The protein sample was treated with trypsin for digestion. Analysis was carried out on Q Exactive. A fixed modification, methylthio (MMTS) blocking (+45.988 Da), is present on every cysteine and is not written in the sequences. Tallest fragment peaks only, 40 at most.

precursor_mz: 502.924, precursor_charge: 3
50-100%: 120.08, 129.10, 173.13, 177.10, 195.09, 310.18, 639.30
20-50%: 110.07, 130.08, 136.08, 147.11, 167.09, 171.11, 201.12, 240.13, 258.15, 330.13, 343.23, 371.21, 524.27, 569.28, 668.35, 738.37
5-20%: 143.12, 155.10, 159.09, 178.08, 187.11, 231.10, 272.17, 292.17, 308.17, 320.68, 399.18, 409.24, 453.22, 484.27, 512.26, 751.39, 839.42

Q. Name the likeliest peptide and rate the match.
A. GFGHIGVTVDDVYK
Chance of being right: 0.99

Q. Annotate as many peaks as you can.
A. 110.07 -> immonium H; 120.08 -> immonium F; 129.10 -> y1-H2O; 136.08 -> immonium Y; 143.12 -> int. IG-CO; 147.11 -> y1; 171.11 -> int. IG; 173.13 -> int. VT-CO; 177.10 -> a2; 195.09 -> int. GH; 201.12 -> int. VT; 240.13 -> int. GVT-H2O; 258.15 -> int. GVT; 292.17 -> y2-H2O; 308.17 -> int. GHI; 310.18 -> y2; 330.13 -> int. VDD; 409.24 -> y3; 484.27 -> a5; 512.26 -> b5; 524.27 -> y4; 569.28 -> b6; 639.30 -> y5; 668.35 -> b7; 738.37 -> y6; 751.39 -> b8-H2O; 839.42 -> y7

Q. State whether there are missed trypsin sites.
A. No.

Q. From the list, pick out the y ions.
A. y1, y2, y3, y4, y5, y6 and y7.